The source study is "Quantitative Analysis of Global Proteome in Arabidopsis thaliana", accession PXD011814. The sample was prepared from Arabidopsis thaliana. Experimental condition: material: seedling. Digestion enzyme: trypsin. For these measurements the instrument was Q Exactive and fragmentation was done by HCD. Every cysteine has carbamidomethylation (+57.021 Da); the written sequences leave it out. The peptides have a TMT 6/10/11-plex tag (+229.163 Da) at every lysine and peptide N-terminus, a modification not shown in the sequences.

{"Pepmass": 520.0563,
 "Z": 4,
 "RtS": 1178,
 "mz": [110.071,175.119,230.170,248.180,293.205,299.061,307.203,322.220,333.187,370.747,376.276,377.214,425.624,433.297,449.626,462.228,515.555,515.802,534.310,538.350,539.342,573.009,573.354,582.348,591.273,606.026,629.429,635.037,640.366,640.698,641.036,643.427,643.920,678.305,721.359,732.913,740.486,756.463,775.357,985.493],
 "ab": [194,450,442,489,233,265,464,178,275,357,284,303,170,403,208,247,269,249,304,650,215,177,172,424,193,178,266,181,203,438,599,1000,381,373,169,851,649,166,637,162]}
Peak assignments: 175.119 y1, 333.187 y3, 462.228 y4, 591.273 y5, 678.305 y6, 775.357 y7, 985.493 y9, 732.913 y13++, 307.203 b3++, 582.348 b13+++, 606.026 b14+++, 635.037 b15+++, 538.350 b7-NH3++, 515.555 prec-H2O++++, 515.802 prec-NH3++++, 230.170 whole tag
Rank 1: LNRPLIRPLPSEEASR
Reliability: 99%
Mods: only the fixed ones; Monoisotopic mass: 2076.2007 Da; Error: -2.2 ppm; Cleavages seen: 9 of 15; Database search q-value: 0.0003; Protein: TOM1-like protein 5 (TOL5, Q9FFQ0); Protein's organism: Arabidopsis thaliana; Stretches of unproven order: L1-R3, P4-R7, P8-L9